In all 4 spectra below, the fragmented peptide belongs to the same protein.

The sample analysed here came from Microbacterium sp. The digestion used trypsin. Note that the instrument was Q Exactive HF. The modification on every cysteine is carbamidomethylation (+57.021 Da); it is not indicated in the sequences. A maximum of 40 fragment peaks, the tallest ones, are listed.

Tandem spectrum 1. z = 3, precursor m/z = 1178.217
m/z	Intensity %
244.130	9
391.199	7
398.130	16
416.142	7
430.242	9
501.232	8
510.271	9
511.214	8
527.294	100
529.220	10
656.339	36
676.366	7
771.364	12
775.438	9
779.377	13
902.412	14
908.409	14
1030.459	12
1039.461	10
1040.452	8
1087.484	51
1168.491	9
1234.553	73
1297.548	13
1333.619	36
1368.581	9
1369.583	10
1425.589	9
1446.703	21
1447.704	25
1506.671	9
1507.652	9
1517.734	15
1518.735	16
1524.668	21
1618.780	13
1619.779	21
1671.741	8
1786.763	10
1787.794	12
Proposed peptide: EGNDLIHEMEEAGVFDKTALVFGQMDEPPGTR 0.99
Marked peaks: [(244.130, "int DK"), (391.199, "int FDK"), (398.130, "b4-H2O"), (416.142, "b4"), (430.242, "y4"), (501.232, "a5"), (510.271, "y5-NH3"), (511.214, "b5-H2O"), (527.294, "y5"), (529.220, "b5"), (656.339, "y6"), (771.364, "y7"), (779.377, "b7"), (902.412, "y8"), (908.409, "b8"), (1030.459, "y9"), (1039.461, "b9"), (1087.484, "y10"), (1168.491, "b10"), (1234.553, "y11"), (1297.548, "b11"), (1333.619, "y12"), (1368.581, "b12"), (1369.583, "b12 M+1"), (1425.589, "b13"), (1446.703, "y13"), (1447.704, "y13 M+1"), (1506.671, "b14-H2O"), (1507.652, "b14-NH3"), (1517.734, "y14"), (1518.735, "y14 M+1"), (1524.668, "b14"), (1618.780, "y15"), (1619.779, "y15 M+1"), (1671.741, "b15"), (1786.763, "b16")]

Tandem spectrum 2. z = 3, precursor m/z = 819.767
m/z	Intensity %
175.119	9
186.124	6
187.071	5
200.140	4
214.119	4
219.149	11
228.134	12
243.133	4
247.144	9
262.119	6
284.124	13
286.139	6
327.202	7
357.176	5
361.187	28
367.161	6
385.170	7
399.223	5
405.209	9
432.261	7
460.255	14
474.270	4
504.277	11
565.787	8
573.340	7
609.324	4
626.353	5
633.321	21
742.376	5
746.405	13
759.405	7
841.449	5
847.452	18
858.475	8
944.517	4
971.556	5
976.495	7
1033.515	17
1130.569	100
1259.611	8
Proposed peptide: VFNVIGEVLNLEPGETIEVTER 0.99
Marked peaks: [(175.119, "y1"), (186.124, "int NV-CO"), (187.071, "int GE"), (200.140, "int LN-CO"), (214.119, "int NV"), (219.149, "a2"), (228.134, "int LN"), (243.133, "int LE"), (247.144, "b2"), (262.119, "int FN"), (284.124, "int EPG"), (286.139, "int GEV"), (327.202, "int NVI"), (357.176, "int NLE"), (361.187, "b3"), (385.170, "int PGET"), (399.223, "int VIGE"), (405.209, "y3"), (432.261, "a4"), (460.255, "b4"), (474.270, "int FNVI"), (504.277, "y4"), (565.787, "y10^2"), (573.340, "b5"), (633.321, "y5"), (742.376, "b7-NH3"), (746.405, "y6"), (759.405, "b7"), (841.449, "b8-NH3"), (847.452, "y7"), (858.475, "b8"), (971.556, "b9"), (976.495, "y8"), (1033.515, "y9"), (1130.569, "y10"), (1259.611, "y11")]

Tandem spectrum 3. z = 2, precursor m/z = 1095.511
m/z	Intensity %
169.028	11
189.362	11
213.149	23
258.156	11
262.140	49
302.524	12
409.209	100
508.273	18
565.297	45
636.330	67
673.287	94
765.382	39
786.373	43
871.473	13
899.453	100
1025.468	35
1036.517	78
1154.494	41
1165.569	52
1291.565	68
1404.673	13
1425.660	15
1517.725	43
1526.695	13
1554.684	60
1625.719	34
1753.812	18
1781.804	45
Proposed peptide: TREGNDLIHEMEEAGVFDK 0.99
Marked peaks: [(258.156, "b2"), (262.140, "y2"), (409.209, "y3"), (508.273, "y4"), (565.297, "y5"), (636.330, "y6"), (673.287, "b6"), (765.382, "y7"), (786.373, "b7"), (899.453, "b8"), (1025.468, "y9"), (1036.517, "b9"), (1154.494, "y10"), (1165.569, "b10"), (1291.565, "y11"), (1404.673, "y12"), (1425.660, "b12"), (1517.725, "y13"), (1526.695, "a13"), (1554.684, "b13"), (1625.719, "b14"), (1753.812, "a16"), (1781.804, "b16")]

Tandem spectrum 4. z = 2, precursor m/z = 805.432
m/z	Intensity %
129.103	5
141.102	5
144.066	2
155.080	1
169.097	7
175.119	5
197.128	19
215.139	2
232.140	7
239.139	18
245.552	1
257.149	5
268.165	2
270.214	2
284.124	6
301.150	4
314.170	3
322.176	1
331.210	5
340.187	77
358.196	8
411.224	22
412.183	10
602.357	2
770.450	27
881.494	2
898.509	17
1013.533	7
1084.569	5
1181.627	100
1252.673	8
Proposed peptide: [Acetyl]-TLTAPADQPATAVVGR 0.99
Marked peaks: [(141.102, "int AP-CO"), (144.066, "b1"), (169.097, "int AP"), (175.119, "y1"), (197.128, "int LT-H2O"), (215.139, "int LT"), (232.140, "y2"), (239.139, "b2-H2O"), (257.149, "b2"), (284.124, "int PAD"), (331.210, "y3"), (340.187, "b3-H2O"), (358.196, "b3"), (411.224, "b4-H2O"), (412.183, "int PADQ"), (602.357, "y6"), (770.450, "y8"), (881.494, "y9-NH3"), (898.509, "y9"), (1013.533, "y10"), (1084.569, "y11"), (1181.627, "y12"), (1252.673, "y13")]

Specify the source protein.
F0F1 ATP synthase subunit beta (atpD, A0ACD4B2A3, Microbacterium maritypicum).

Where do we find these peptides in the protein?
TLTAPADQPATAVVGR (2-17), VFNVIGEVLNLEPGETIEVTER (104-125), TREGNDLIHEMEEAGVFDK (202-220), EGNDLIHEMEEAGVFDKTALVFGQMDEPPGTR (204-235).

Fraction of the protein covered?
Of the 484 residues in the protein, the peptides cover 72, or 15%.